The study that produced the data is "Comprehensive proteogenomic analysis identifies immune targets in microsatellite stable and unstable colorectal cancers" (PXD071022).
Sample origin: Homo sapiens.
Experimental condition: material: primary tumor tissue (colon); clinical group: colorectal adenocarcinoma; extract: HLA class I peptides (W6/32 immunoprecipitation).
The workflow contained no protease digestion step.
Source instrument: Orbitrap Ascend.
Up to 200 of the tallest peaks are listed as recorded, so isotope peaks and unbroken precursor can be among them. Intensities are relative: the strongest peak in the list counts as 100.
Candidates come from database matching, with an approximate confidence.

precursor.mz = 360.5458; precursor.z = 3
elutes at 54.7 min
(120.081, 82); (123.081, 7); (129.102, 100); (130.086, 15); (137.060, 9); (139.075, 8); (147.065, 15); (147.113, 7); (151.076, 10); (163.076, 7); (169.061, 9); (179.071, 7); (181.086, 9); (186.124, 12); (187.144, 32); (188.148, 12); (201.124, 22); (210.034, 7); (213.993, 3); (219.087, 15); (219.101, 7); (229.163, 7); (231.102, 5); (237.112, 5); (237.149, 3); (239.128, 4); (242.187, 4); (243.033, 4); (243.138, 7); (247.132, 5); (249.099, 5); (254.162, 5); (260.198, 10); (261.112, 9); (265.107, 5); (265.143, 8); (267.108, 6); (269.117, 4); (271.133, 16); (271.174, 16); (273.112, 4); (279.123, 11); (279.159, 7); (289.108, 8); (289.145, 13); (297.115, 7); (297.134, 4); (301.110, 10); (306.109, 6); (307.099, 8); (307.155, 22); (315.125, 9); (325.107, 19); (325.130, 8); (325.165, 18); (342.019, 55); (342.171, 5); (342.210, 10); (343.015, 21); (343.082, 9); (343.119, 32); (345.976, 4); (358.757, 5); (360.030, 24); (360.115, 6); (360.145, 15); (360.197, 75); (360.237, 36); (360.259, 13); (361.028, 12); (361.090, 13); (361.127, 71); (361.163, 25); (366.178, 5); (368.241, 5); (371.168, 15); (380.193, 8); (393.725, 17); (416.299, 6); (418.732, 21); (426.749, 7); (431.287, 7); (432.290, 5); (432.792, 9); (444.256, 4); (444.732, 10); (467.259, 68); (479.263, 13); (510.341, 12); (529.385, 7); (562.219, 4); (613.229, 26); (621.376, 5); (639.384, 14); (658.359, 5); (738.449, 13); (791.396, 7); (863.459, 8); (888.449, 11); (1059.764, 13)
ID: GVANVEHILK
Certainty: 99%
Other candidates: none
PTMs: none; Formula: C48H82N14O14; Theoretical neutral mass: 1078.6135 Da; Precursor error: +1.9 ppm; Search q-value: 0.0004; Protein match: Cytosolic 5'-nucleotidase 3A (NT5C3A, Q9H0P0); Species: Homo sapiens; Stretches of unproven order: G1-A3
Annotated peaks: 147.113: y1 | 260.198: y2 | 187.144: y3++ | 510.341: y4 | 639.384: y5 | 738.449: y6 | 426.749: y7++ | 467.259: b9++ | 130.086: y1-NH3 | 242.187: y2-H2O | 621.376: y5-H2O | 129.102: a2 | 366.178: int VEH | 380.193: int EHI | 479.263: int VEHI